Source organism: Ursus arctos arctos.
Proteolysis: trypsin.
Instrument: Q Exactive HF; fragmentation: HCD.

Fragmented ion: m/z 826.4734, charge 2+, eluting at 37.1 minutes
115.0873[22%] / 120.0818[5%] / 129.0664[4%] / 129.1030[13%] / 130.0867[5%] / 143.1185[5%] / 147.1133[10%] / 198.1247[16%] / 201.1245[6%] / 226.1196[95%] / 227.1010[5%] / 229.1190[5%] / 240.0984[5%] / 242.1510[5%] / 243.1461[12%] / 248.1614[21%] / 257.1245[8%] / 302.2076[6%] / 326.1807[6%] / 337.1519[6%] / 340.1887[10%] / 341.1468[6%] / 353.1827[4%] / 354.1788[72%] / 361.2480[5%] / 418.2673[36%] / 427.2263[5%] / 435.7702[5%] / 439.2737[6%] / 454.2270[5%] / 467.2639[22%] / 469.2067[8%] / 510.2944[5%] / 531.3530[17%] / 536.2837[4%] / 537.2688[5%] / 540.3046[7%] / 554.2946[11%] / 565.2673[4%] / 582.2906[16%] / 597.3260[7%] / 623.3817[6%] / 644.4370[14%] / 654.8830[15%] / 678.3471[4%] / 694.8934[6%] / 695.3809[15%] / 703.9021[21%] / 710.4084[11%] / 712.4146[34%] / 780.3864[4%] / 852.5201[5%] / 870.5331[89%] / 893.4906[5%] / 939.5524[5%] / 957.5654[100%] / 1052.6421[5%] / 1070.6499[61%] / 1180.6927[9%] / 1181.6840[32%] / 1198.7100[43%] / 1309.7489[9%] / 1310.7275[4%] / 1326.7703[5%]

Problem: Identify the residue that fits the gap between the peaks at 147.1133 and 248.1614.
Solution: Delta = 101.0481; match: threonine (T) (residue mass 101.0477).

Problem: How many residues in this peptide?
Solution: The peptide has 15 residues.

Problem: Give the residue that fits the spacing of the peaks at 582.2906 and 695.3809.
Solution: The interval measures 113.0903 and matches leucine or isoleucine (L/I), residue mass 113.0841.

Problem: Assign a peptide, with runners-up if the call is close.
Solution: {"LDPQQLSPELLGLTK": "99%"}

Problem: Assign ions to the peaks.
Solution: 129.1030 is y1-H2O | 130.0867 is y1-NH3 | 147.1133 is y1 | 198.1247 is int(PQ-CO) | 201.1245 is a2 | 226.1196 is int(PQ) | 229.1190 is b2 | 242.1510 is int(QL) | 248.1614 is y2 | 257.1245 is int(QQ) | 340.1887 is int(PEL) | 341.1468 is int(DPQ) | 354.1788 is int(PQQ) | 361.2480 is y3 | 418.2673 is y4 | 435.7702 is y8++ | 454.2270 is b4 | 467.2639 is int(PQQL) | 469.2067 is int(DPQQ) | 510.2944 is int(PELLG) | 531.3530 is y5 | 554.2946 is a5 | 565.2673 is b5-NH3 | 582.2906 is b5 | 623.3817 is int(PELLGL) | 644.4370 is y6 | 654.8830 is y12-H2O++ | 678.3471 is b6-NH3 | 695.3809 is b6 | 703.9021 is y13-NH3++ | 712.4146 is y13++ | 852.5201 is y8-H2O | 870.5331 is y8 | 939.5524 is y9-H2O | 957.5654 is y9 | 1052.6421 is y10-H2O | 1070.6499 is y10 | 1180.6927 is y11-H2O | 1181.6840 is y11-NH3 | 1198.7100 is y11 | 1309.7489 is y12-NH3 | 1326.7703 is y12

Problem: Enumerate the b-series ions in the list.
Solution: b2, b4, b5 and b6.

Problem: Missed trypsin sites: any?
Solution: Zero.